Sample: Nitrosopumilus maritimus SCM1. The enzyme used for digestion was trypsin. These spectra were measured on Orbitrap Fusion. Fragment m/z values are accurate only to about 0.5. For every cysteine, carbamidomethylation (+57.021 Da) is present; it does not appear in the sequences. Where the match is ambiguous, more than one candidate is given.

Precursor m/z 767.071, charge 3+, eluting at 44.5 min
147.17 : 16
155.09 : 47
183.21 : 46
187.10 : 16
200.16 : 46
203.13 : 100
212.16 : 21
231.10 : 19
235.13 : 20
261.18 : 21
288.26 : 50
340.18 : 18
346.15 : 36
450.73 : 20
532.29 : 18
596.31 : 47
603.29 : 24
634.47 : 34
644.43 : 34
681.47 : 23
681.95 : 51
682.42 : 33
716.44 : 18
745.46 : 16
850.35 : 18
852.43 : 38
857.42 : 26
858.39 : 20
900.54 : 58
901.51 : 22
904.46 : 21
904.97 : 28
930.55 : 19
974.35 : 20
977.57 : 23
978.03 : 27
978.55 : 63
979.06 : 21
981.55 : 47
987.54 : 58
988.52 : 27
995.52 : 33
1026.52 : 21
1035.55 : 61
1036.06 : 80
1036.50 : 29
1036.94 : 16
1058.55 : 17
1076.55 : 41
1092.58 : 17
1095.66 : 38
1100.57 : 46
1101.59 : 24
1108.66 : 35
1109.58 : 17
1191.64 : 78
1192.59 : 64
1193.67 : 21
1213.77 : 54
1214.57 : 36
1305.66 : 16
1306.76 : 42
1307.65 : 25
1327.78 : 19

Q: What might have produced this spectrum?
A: KDSLSIYSTLPIEMSPLYNK
Posterior probability: 99%

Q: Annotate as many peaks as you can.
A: y1 (147.17); y2 (261.18); y10^2 (596.31); b11^2 (603.29); y5 (634.47); b6 (644.43); y7 (852.43); b9-18 (977.57); b9-17 (978.55); y8 (981.55); b9 (995.52); b10 (1108.66); b10 isotope (1109.58); y10 (1191.64); y10 isotope (1192.59)